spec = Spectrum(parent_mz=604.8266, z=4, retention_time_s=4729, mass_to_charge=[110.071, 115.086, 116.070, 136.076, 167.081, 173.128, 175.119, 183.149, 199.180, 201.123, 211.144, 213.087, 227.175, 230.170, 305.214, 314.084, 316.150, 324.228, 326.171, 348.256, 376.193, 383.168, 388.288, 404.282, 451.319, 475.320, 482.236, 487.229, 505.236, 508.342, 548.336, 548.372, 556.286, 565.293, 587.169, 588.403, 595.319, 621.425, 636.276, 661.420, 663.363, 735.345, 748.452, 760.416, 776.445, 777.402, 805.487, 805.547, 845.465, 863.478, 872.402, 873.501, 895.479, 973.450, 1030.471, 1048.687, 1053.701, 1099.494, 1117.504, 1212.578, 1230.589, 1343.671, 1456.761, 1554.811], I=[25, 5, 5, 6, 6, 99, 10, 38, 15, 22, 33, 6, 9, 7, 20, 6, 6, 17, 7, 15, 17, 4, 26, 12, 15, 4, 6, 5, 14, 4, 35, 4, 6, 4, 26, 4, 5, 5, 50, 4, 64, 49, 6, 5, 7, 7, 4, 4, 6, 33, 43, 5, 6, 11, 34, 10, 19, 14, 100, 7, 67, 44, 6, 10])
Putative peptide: SLDK(+304.21)DPLLLSGTHVMEGSGR 99%
Elemental formula: C97[13C]7H175N27[15N]2O34S | Calculated monoisotopic mass: 2415.2752 Da | Error: +0.8 ppm | Share of listed intensity explained: 80% | Cleavages seen: 16 of 19 | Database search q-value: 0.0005 | Protein match: Plasma membrane calcium-transporting ATPase 1 (Atp2b1, P11505) | Residues the ladder does not order: S1-L2, G17-G19
Fragment assignments:
y(11)	1117.504
a(2)	173.128
y(12)	1230.589
int DK(+304.21)D	663.363
y(6)	636.276
y(7)	735.345
y(13)	1343.671
y(8)	872.402
int PL-CO	183.149
int DK(+304.21)	548.336
y(10)	1030.471
b(5)	863.478
int PL	211.144
H immonium	110.071
b(2)	201.123
tag ion	305.214
int PLL	324.228
y(4)	376.193
int LL-CO	199.180
y(5)	505.236
y(11)-H2O	1099.494
y(9)	973.450
y(1)	175.119
int LL	227.175
y(12)-H2O	1212.578
y(15)++	777.402
int DPL	326.171
int LDK(+304.21)D	776.445
b(4)	748.452
b(3)	316.150
b(5)-H2O	845.465
y(14)	1456.761
int DP	213.087
y(9)++	487.229
int DK(+304.21)DP	760.416
int LDK(+304.21)	661.420
int SGTH	383.168

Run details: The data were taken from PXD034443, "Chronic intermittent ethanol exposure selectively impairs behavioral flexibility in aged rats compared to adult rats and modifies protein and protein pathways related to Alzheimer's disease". Species of origin: Rattus norvegicus. Sample details: material: hippocampus; time: aged (70 weeks old at start); extract: phosphopeptide enrichment; tmt mix: ethanol gavage and water gavage rats; fraction: 4. Proteolysis was carried out with trypsin. Acquisition instrument: Q Exactive HF.